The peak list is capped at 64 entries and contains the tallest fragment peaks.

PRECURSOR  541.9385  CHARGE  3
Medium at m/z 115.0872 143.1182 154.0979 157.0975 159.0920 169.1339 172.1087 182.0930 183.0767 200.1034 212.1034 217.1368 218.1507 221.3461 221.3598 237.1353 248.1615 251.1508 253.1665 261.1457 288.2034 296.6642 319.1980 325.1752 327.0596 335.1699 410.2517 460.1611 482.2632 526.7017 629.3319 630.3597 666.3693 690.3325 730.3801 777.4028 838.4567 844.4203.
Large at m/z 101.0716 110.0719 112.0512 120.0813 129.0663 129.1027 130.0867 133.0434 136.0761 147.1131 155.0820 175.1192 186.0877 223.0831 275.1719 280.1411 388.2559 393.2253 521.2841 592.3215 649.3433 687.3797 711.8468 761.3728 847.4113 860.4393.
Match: [+43.0058]-VHLQAGQC[+57.0215]GNQIGAK
Match confidence: low
Not ruled out: [+43.0058]-VHIQAGQC[+57.0215]GNQIGAK (low)
Observed mass: 1622.794 Da
Peak identities (first sequence): Imm-Q 101.07, Imm-H 110.07, a1 115.09, int. AG 129.07, y1-18 129.10, y1-17 130.09, Imm-C(cam) 133.04, y1 147.11, int. QA-28 172.11, int. GQ 186.09, int. QA 200.10, y2 218.15, int. HL 251.15, b4(2+) 261.15, y3 275.17, b2 280.14, b5(2+) 296.66, b6(2+) 325.18, y4 388.26, b3 393.23, int. QC[+57.0215]GN 460.16, b4 521.28, b5 592.32, y6 630.36, b6 649.34, y7 687.38, b7 777.40, y8 847.41

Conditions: Sample: Homo sapiens. Sample details: material: bladder tissue; method: LC-MS/MS, Q Exactive HF. Precursors were fragmented using HCD.